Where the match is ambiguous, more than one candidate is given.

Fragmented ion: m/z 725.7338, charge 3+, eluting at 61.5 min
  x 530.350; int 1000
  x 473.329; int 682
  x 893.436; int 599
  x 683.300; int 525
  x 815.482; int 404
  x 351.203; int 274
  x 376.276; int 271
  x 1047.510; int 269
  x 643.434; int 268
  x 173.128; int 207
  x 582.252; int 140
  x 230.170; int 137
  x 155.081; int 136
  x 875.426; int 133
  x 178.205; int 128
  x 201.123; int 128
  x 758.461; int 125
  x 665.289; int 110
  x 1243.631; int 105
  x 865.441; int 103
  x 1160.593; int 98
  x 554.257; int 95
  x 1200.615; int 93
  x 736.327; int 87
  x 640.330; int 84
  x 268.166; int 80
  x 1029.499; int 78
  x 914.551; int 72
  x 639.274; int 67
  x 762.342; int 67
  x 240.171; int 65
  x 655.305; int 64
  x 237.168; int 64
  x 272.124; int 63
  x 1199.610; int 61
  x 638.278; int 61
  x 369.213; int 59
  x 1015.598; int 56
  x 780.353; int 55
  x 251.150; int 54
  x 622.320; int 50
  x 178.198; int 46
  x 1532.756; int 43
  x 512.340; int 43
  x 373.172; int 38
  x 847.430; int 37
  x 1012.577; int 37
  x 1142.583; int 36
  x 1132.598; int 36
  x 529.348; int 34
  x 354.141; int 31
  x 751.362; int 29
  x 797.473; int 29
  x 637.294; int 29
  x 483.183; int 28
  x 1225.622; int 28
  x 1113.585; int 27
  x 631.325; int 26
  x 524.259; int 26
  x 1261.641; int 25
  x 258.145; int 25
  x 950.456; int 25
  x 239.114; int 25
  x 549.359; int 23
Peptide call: SLEDHTPLPGITVGDIGPK(+229.16)
Conf.: 99%
Close rivals: none close
Intensity explained: 84%
Backbone bonds with an ion: 14 of 18
Protein's organism: Mus musculus
Order taken from the database: S1-L2, E3-H5, P9-G10
Fragment ions:
m/z 155.08: int PG
m/z 173.13: a2
m/z 201.12: b2
m/z 230.17: intact tag
m/z 237.17: y2^2
m/z 239.11: int HT
m/z 258.15: int TVG
m/z 268.17: int LPG
m/z 272.12: int VGD
m/z 354.14: int DHT
m/z 369.21: int PGIT
m/z 373.17: int TVGD
m/z 376.28: y1
m/z 473.33: y2
m/z 483.18: int EDHT
m/z 512.34: y3-H2O
m/z 524.26: b10^2
m/z 530.35: y3
m/z 554.26: a5
m/z 582.25: b5
m/z 622.32: b12-H2O^2
m/z 631.33: b12^2
m/z 643.43: y4
m/z 655.31: a6
m/z 665.29: b6-H2O
m/z 683.30: b6
m/z 758.46: y5
m/z 762.34: b7-H2O
m/z 780.35: b7
m/z 797.47: y14^2
m/z 815.48: y6
m/z 865.44: a8
m/z 875.43: b8-H2O
m/z 893.44: b8
m/z 914.55: y7
m/z 1015.60: y8
m/z 1029.50: b10-H2O
m/z 1047.51: b10
m/z 1132.60: a11
m/z 1142.58: b11-H2O
m/z 1160.59: b11
m/z 1243.63: b12-H2O
m/z 1261.64: b12
m/z 1532.76: b15

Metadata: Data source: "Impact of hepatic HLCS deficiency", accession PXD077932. Biological source: Mus musculus. Sample details: run type: fraction series; material: liver; genotype: Hlcs floxed; time: 24 h fasted; tmt mix: eGFP-injected control and iCre-injected Hlcs liver knockout; fraction: 15. enzyme=trypsin. The measurements used Orbitrap Fusion Lumos as the mass spectrometer and HCD for fragmentation.